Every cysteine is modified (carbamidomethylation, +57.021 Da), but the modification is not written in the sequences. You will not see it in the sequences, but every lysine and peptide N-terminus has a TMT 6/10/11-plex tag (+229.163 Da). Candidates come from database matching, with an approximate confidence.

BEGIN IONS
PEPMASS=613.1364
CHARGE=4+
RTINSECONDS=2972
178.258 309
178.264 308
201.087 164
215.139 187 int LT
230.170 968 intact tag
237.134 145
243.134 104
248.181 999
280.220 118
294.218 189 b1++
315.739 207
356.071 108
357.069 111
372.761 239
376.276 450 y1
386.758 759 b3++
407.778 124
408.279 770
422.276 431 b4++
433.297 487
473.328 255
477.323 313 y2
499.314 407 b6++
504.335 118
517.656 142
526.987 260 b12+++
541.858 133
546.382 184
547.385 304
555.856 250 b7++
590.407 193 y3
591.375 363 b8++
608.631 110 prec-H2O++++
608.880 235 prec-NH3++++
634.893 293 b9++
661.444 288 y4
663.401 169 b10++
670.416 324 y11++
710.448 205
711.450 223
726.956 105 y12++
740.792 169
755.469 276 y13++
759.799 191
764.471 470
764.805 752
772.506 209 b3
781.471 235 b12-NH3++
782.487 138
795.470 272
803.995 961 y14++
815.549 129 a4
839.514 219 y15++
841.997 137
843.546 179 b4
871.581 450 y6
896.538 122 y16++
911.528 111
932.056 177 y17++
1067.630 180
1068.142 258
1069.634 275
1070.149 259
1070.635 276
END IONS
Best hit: KANAPGLASGPRPLALTK (confidence 99%)
Molecular formula: C102[13C]12H196N27[15N]3O28
Monoisotopic mass: 2448.5149 Da
Matched intensity: 50%
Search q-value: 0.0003
Measured neutral mass: 2448.516 Da
Residues whose order the peaks leave open: P11-R12, P13-L14

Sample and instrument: Sample species: Cricetulus griseus. Sample details: tmt channels: CHO-K1-IgG cells, CHL-YN-IgG cells, lung tissue (triplicates); fraction: 23. The proteins had been digested by trypsin. The instrument was Orbitrap Fusion Lumos, and the fragmentation method was HCD.